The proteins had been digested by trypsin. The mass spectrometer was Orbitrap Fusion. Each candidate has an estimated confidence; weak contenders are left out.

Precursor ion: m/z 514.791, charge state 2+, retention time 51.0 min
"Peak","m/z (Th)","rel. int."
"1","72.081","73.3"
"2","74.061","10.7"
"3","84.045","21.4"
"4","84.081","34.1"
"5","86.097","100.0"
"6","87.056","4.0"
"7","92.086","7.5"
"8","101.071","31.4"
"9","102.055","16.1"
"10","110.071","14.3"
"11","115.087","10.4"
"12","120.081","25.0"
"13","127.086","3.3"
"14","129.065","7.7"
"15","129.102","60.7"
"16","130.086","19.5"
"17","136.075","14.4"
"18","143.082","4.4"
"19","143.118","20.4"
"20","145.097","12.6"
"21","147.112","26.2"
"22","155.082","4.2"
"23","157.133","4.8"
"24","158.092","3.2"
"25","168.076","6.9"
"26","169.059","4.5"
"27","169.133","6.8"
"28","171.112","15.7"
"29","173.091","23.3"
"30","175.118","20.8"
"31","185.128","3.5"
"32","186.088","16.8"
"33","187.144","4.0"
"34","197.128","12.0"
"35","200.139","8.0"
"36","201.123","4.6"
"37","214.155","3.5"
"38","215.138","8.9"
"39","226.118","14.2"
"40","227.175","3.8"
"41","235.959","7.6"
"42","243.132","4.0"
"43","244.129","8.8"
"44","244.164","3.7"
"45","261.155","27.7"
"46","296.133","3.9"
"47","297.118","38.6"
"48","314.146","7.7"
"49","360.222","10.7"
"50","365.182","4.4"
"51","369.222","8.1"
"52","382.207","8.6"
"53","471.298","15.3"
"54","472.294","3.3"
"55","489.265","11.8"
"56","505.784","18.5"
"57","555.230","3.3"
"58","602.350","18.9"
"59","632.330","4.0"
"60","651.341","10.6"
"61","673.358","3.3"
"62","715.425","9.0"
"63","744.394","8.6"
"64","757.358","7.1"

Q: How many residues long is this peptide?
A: Peptide length = 9 residues.

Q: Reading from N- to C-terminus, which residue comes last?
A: Lysine, symbol K.

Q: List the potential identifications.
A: QGQILEVNK
How sure: almost certain

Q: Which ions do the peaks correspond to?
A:
72.081: imm(V)
84.045: imm(E-H2O)
84.081: imm(K-NH3)
86.097: imm(L/I)
87.056: imm(N)
101.071: a1
102.055: imm(E)
129.102: y1-H2O
130.086: y1-NH3
147.112: y1
158.092: a2
168.076: b2-H2O
169.059: b2-NH3
186.088: b2
215.138: int(LE-CO)
227.175: int(IL)
243.132: int(LE)
244.129: y2-NH3
261.155: y2
296.133: b3-H2O
297.118: b3-NH3
314.146: b3
360.222: y3
489.265: y4
505.784: precursor-H2O++
602.350: y5
651.341: b6-H2O
715.425: y6

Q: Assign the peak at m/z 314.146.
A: m/z 314.146 represents b3, namely the first 3 residues (QGQ), charge 1+.

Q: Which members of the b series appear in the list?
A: b2 and b3.

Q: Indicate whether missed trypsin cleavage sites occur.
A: None were missed.

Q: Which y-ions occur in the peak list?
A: y1, y2, y3, y4, y5 and y6.